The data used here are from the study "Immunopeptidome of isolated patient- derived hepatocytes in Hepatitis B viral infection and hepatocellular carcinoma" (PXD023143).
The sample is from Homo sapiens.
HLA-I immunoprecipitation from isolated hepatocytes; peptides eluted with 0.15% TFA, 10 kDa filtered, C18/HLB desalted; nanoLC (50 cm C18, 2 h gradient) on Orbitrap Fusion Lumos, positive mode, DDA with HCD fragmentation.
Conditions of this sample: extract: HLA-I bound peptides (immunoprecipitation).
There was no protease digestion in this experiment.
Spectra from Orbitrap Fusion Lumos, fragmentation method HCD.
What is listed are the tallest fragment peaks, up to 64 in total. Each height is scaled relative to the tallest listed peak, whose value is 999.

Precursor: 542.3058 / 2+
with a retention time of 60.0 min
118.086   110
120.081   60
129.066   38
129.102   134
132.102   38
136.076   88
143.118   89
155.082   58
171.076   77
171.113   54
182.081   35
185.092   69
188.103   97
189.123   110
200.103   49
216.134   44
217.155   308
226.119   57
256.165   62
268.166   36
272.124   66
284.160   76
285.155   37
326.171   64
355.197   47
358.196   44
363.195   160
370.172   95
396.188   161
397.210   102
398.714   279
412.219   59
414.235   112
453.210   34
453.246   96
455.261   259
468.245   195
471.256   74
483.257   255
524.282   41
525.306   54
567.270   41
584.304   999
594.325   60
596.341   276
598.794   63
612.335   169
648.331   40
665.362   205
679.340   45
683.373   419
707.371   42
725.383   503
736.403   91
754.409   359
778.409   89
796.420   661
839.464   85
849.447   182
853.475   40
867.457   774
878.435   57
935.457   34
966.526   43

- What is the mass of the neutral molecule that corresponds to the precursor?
  Take the m/z, subtract 1.00728, multiply what remains by 2, and you get 1082.597 Da.

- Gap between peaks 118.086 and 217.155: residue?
  Gap 99.069: valine (V), residue mass 99.068.

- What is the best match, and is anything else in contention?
  (ac)-AASKPVEAAVV
Match confidence: 0.99

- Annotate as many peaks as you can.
  118.086 [y1]; 185.092 [b2]; 217.155 [y2]; 272.124 [b3]; 326.171 [int(PVE)]; 363.195 [b7^2]; 397.210 [int(PVEA)]; 398.714 [b8^2]; 468.245 [int(PVEAA)]; 596.341 [b6]; 707.371 [b7-H2O]; 725.383 [b7]; 778.409 [b8-H2O]; 796.420 [b8]; 839.464 [a9]; 849.447 [b9-H2O]; 867.457 [b9]; 966.526 [b10]

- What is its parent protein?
  Mitochondrial import receptor subunit TOM70 (TOMM70, O94826), residues 2 to 12.